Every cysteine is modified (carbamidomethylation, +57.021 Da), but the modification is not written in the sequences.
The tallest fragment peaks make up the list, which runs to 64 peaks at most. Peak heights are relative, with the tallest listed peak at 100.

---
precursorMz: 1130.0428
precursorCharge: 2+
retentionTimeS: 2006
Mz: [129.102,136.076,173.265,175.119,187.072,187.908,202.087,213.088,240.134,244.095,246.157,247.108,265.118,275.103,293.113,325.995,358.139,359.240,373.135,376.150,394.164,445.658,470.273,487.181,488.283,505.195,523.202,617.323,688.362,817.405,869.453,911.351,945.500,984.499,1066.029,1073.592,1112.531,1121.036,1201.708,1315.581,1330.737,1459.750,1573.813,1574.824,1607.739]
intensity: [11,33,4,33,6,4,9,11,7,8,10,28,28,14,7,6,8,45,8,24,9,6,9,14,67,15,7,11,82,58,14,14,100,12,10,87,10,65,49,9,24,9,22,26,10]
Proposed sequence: EYTEYNEEKKKEAEELAR, 0.99
Theoretical neutral mass: 2258.0703 Da
Backbone bonds with an ion: 14 of 17
Taxon: Homo sapiens
Order not shown by the fragments: E1-Y2, N6-E7, E8-K9
Identified fragments: 136.076: immonium Y, 175.119: y1+, 246.157: y2+, 265.118: a2+, 275.103: b2-H2O+, 293.113: b2+, 359.240: y3+, 373.135: NEE internal, 376.150: b3-H2O+, 394.164: b3+, 470.273: y4-H2O+, 488.283: y4+, 505.195: b4-H2O+, 523.202: b4+, 617.323: y5+, 688.362: y6+, 817.405: y7+, 911.351: b7-H2O+, 945.500: y8+, 1073.592: y9+, 1121.036: precursor-H2O++, 1330.737: y11+, 1573.813: y13+, 1574.824: y13+ iso1

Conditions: Derived from Homo sapiens. enzyme=trypsin. Frag. method: HCD.